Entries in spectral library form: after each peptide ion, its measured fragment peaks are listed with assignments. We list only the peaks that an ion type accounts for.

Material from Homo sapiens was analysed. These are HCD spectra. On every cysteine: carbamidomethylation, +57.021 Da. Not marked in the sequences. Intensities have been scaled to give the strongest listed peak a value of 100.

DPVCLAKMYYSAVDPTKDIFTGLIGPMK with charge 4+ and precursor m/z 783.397
286.14 7 internal-AVD
327.20 7 internal-PTK
375.21 24 y3
432.23 42 y4
458.17 7 internal-MYY
545.31 20 y5
715.42 28 y7
759.43 39 y14 2+
816.47 41 y8
816.95 9 y15 2+
866.47 20 y16 2+
901.98 24 y17 2+
902.49 31 y17 2+ isotope
945.51 63 y18 2+
963.53 43 y9
970.48 7 b17 2+
1027.04 100 y19 2+
1076.62 9 y10
1108.56 29 y20 2+
1191.65 21 y11
1517.84 9 y14
Confidence: high, 99%

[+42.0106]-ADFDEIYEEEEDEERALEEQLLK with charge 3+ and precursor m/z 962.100
101.07 8 imm. Q
102.06 8 imm. E
114.06 14 b1
120.08 100 imm. F
129.10 46 y1-H2O
130.09 11 y1-NH3
136.08 29 imm. Y
147.11 17 y1
229.08 12 b2
260.20 11 y2
348.16 9 a3
358.16 3 internal-DEI
369.14 3 internal-EEQ-H2O
373.28 4 y3
376.15 16 b3
378.13 31 internal-DFD
387.15 3 internal-EEQ
392.15 7 internal-FDE
422.16 3 internal-YEE
473.17 2 b4-H2O
491.18 13 b4
501.34 3 y4
507.17 6 internal-DFDE
620.22 8 b5
630.38 4 y5
759.42 3 y6
930.45 4 y15 2+
986.46 3 y16-NH3 2+
994.97 2 y16 2+
995.46 4 y16 2+ isotope
1076.50 8 y17 2+
1077.00 12 y17 2+ isotope
Confidence: high, 99%

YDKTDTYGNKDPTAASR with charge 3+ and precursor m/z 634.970
136.08 18 imm. Y
158.09 2 y1-NH3
175.12 9 y1
226.12 17 internal-TAA-H2O
244.13 5 internal-TAA
245.13 2 y2-NH3
262.15 2 y2
270.15 2 internal-PTA
279.10 2 b2
296.13 5 internal-DPT-H2O
301.67 8 y6 2+
314.14 5 internal-DPT
333.19 9 y3
335.14 1 internal-YGN
341.18 4 internal-KDP
404.23 20 y4
415.20 4 internal-GNKD
428.22 2 internal-PTAAS
435.19 1 b7-H2O 2+
505.28 18 y5
584.32 14 y6-H2O
590.30 2 y11 2+
602.33 100 y6
640.82 2 y12 2+
641.33 2 y12 2+ isotope
717.36 9 y7
1016.53 2 y10
Confidence: high, 99%

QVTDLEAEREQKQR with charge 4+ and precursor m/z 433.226
101.07 7 a1
102.06 50 imm. E
112.09 5 imm. R-NH3
175.12 42 y1
200.14 18 a2
210.12 15 b2-H2O
211.11 6 b2-NH3
303.18 18 y2
312.15 4 b3-NH3
386.20 6 internal-EQK
414.23 4 y6-NH3 2+
422.74 13 y6 2+
426.20 48 b4-H2O
478.26 4 y7-H2O 2+
487.26 6 y7 2+
514.27 20 y8-NH3 2+
522.78 100 y8 2+
539.28 5 b5-H2O
559.33 4 y4
578.30 26 y9-H2O 2+
578.79 25 y9-NH3 2+
587.30 58 y9 2+
643.84 38 y10 2+
688.37 6 y5
701.36 15 y11 2+
701.86 22 y11 2+ isotope
751.89 5 y12 2+
827.45 5 y6-NH3
Confidence: high, 99%